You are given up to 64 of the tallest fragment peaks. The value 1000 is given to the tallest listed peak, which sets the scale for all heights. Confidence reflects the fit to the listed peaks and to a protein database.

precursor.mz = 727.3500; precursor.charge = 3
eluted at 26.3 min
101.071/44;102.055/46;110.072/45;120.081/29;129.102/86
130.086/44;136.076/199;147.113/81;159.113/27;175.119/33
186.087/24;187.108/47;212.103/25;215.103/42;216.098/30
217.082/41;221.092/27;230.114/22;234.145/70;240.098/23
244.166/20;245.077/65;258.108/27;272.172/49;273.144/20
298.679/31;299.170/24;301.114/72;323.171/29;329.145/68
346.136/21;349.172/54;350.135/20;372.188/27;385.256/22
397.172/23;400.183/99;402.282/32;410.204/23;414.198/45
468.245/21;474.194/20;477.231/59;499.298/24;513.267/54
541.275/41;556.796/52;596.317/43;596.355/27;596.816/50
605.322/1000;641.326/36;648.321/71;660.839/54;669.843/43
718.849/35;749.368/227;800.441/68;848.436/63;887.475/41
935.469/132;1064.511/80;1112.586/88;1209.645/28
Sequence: HFWQQDEPPQSPWDRVK - probable, 90%
Calculated mass: 2179.0235 Da
Precursor error: +2.1 ppm
Matched intensity: 52%
Bond coverage: 7 of 16
Source protein: Apolipoprotein A-I (APOA1, P02647)
Protein's organism: Homo sapiens
Assignments: 147.113: y1, 402.282: y3, 800.441: y6, 887.475: y7, 1112.586: y9, 556.796: y9^2+, 1209.645: y10, 605.322: y10^2+, 669.843: y11^2+, 129.102: y1-H2O, 130.086: y1-NH3, 385.256: y3-NH3, 499.298: y4-H2O, 596.317: y10-H2O^2+, 660.839: y11-H2O^2+, 718.849: y12-NH3^2+, 216.098: internal QS, 217.082: internal DE-CO, 245.077: internal DE, 323.171: internal PPQ, 410.204: internal PPQS, 101.071: immonium Q, 102.055: immonium E, 110.072: immonium H, 120.081: immonium F, 596.816: y10-H2O^2+ isotope

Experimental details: Taxon: Homo sapiens. Sample conditions: material: blood plasma; clinical group: obesity; extract: undepleted plasma digest. Protein cleavage by trypsin. Frag. method: HCD.